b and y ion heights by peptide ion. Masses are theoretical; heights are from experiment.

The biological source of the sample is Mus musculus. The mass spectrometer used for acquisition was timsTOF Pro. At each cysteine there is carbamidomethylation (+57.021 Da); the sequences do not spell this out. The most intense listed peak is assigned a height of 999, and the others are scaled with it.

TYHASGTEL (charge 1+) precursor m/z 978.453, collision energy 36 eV
- [847.358,517] b(8)
- [718.315,526] b(7)
- [714.342,412] y(7)
- [577.283,464] y(6)
- [560.246,464] b(5)
- [473.214,999] b(4)
- [402.177,754] b(3)

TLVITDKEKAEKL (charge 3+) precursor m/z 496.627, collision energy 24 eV
- [1061.584,293] y(9)
- [960.536,229] y(8)
- [900.504,335] b(8)
- [845.509,179] y(7)
- [717.414,431] y(6)
- [693.914,174] y(12)^2
- [637.372,999] y(11)^2
- [588.372,215] y(5)
- [587.838,912] y(10)^2
- [531.295,609] y(9)^2
- [480.772,582] y(8)^2
- [460.277,215] y(4)
- [427.292,270] b(4)
- [359.211,325] y(6)^2
- [314.207,298] b(3)

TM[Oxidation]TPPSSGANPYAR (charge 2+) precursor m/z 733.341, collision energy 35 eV
- [1019.490,299] y(10)
- [960.409,368] b(10)
- [922.438,494] y(9)
- [846.366,402] b(9)
- [835.406,413] y(8)
- [748.374,746] y(7)
- [718.308,574] b(7)
- [691.352,471] y(6)
- [631.276,792] b(6)
- [620.315,643] y(5)
- [506.272,689] y(4)
- [447.191,838] b(4)
- [350.138,999] b(3)

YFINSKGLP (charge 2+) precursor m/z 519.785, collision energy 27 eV
- [923.499,572] b(8)
- [875.499,548] y(8)
- [810.414,653] b(7)
- [728.430,999] y(7)
- [625.298,226] b(5)
- [615.346,467] y(6)
- [538.266,508] b(4)
- [501.303,322] y(5)
- [424.223,403] b(3)
- [414.271,282] y(4)
- [311.139,532] b(2)

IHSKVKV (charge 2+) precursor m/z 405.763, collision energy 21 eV
- [697.436,547] y(6)
- [693.441,278] b(6)
- [565.346,444] b(5)
- [560.377,999] y(5)
- [473.345,404] y(4)
- [345.250,880] y(3)
- [338.182,516] b(3)